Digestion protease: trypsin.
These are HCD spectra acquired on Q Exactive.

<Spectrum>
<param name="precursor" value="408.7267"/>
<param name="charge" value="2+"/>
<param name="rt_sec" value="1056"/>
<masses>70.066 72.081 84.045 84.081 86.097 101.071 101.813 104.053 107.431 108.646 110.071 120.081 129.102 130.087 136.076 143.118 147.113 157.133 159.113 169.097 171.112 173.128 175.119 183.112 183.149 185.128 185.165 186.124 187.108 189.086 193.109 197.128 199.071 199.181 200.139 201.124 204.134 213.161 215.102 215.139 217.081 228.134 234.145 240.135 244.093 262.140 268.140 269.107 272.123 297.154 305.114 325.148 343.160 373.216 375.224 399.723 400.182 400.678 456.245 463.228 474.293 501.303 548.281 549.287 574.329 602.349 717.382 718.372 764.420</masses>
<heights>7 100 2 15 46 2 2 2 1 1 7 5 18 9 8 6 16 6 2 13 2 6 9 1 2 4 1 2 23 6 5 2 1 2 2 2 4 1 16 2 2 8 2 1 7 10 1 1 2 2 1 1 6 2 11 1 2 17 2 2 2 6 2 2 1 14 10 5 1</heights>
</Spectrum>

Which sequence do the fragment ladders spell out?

The precursor's neutral mass is 815.439 Da, given m/z 408.7267 and charge 2+.

Stepping through the y ions from the C-terminus, beginning from water plus a proton (19.018):
y1 147.113: +128.095 = K
y2 262.140: +115.027 = D
y3 375.224: +113.084 = L/I
y4 474.293: +99.069 = V
y? 602.349: +128.056 = a gap that may be Q, or A + G (this step gives no order)
y? 717.382: +115.033 = D
From the last y ion to the intact peptide (MH+): 99.06 = V

b series (read from the N-terminus; start 1.007, a proton):
b2 215.102: +214.095 = a gap that may be D + V (this step gives no order)
b3 272.123: +57.021 = G
b4 343.160: +71.037 = A

matched_peptide = VDGAVLDK; calculated_mass = 815.439 Da. The masses do not tell L from I, so that choice is not read from the ladders.

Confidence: 0.99
Fragment matches:
72.081 imm. V
84.081 imm. K-NH3
86.097 imm. L/I
129.102 y(1)-H2O
130.087 y(1)-NH3
143.118 internal-AV-CO
147.113 y(1)
171.112 internal-AV
185.165 internal-VL-CO
187.108 a(2)
213.161 internal-VL
215.102 b(2)
228.134 internal-GAV
244.093 internal-DGA
262.140 y(2)
272.123 b(3)
325.148 b(4)-H2O
343.160 b(4)
375.224 y(3)
399.723 precursor-H2O 2+
474.293 y(4)
602.349 y(6)
717.382 y(7)